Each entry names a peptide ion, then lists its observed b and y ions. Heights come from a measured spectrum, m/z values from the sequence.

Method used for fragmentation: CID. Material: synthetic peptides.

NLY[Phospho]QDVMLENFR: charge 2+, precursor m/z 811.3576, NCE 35
[322.19]=1000 [y2];
[436.23]=6299 [y3];
[454.74]=100 [y7^2+];
[471.16]=2100 [b3];
[512.25]=200 [y8^2+];
[565.27]=10000 [y4];
[576.28]=200 [y9^2+];
[599.22]=1500 [b4];
[678.36]=9302 [y5];
[697.79]=3301 [y10^2+];
[714.25]=3301 [b5];
[754.34]=1700 [y11^2+];
[908.47]=3899 [y7];
[944.36]=4099 [b7];
[1023.49]=5400 [y8];
[1057.44]=4700 [b8];
[1151.55]=5698 [y9];
[1186.48]=2800 [b9];
[1300.53]=800 [b10];
[1394.58]=5601 [y10];
[1447.60]=700 [b11]

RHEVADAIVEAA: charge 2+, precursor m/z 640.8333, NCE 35
[290.13]=200 [y3];
[389.20]=300 [y4];
[390.19]=300 [b7^2+];
[423.21]=100 [b3];
[446.74]=1100 [b8^2+];
[496.27]=2000 [b9^2+];
[522.28]=100 [b4];
[560.79]=10000 [b10^2+];
[562.78]=1000 [y11^2+];
[573.32]=300 [y6];
[593.32]=1000 [b5];
[596.31]=9302 [b11^2+];
[708.34]=600 [b6];
[779.38]=500 [b7];
[892.46]=2400 [b8];
[991.53]=1500 [b9];
[1120.57]=200 [b10]

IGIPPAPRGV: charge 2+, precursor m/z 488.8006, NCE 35
[284.20]=200 [b3];
[298.68]=200 [y6^2+];
[347.21]=10000 [y7^2+];
[381.25]=100 [b4];
[403.75]=300 [y8^2+];
[428.26]=200 [y4];
[549.34]=100 [b6];
[596.35]=400 [y6];
[693.40]=1100 [y7]

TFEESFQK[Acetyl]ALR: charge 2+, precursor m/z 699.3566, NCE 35
[249.12]=3000 [b2];
[288.20]=3799 [y2];
[359.24]=5400 [y3];
[378.17]=1899 [b3];
[402.74]=200 [y6^2+];
[446.26]=200 [y7^2+];
[507.21]=2800 [b4];
[510.78]=200 [y8^2+];
[529.35]=7500 [y4];
[575.30]=5000 [y9^2+];
[594.24]=1801 [b5];
[648.83]=800 [y10^2+];
[657.40]=6899 [y5];
[741.31]=1700 [b6];
[804.47]=6201 [y6];
[869.37]=2200 [b7];
[891.50]=10000 [y7];
[1020.55]=7202 [y8];
[1039.47]=3999 [b8];
[1110.51]=4199 [b9];
[1149.59]=7100 [y9];
[1223.59]=7002 [b10]

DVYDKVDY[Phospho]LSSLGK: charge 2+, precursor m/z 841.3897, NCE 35
[317.22]=700 [y3];
[378.17]=300 [b3];
[404.25]=1300 [y4];
[418.20]=600 [b7^2+];
[424.20]=500 [y7^2+];
[481.72]=300 [y8^2+];
[491.28]=2000 [y5];
[493.19]=1000 [b4];
[531.25]=300 [y9^2+];
[539.71]=300 [b8^2+];
[595.30]=5698 [y10^2+];
[596.25]=300 [b9^2+];
[604.37]=2100 [y6];
[621.29]=1200 [b5];
[639.77]=900 [b10^2+];
[652.81]=4399 [y11^2+];
[683.28]=1200 [b11^2+];
[720.36]=3401 [b6];
[734.34]=7300 [y12^2+];
[739.83]=1100 [b12^2+];
[768.34]=1100 [b13^2+];
[783.88]=10000 [y13^2+];
[847.40]=1200 [y7];
[962.42]=4299 [y8];
[1061.49]=5801 [y9];
[1078.41]=1000 [b8];
[1189.59]=1801 [y10];
[1191.50]=800 [b9];
[1278.53]=400 [b10];
[1304.61]=900 [y11];
[1365.56]=400 [b11];
[1467.68]=300 [y12];
[1478.65]=600 [b12];
[1535.67]=700 [b13]

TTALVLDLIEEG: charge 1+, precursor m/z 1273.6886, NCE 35
[599.38]=300 [b6];
[714.40]=700 [b7];
[788.40]=300 [y7];
[827.49]=2600 [b8];
[887.47]=100 [y8];
[940.57]=4500 [b9];
[1069.61]=3701 [b10];
[1071.59]=200 [y10];
[1198.66]=10000 [b11]

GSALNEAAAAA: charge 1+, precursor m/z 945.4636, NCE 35
[572.27]=200 [b6];
[617.29]=100 [y7];
[643.30]=300 [b7];
[714.34]=1200 [b8];
[730.37]=200 [y8];
[785.38]=4099 [b9];
[856.42]=10000 [b10]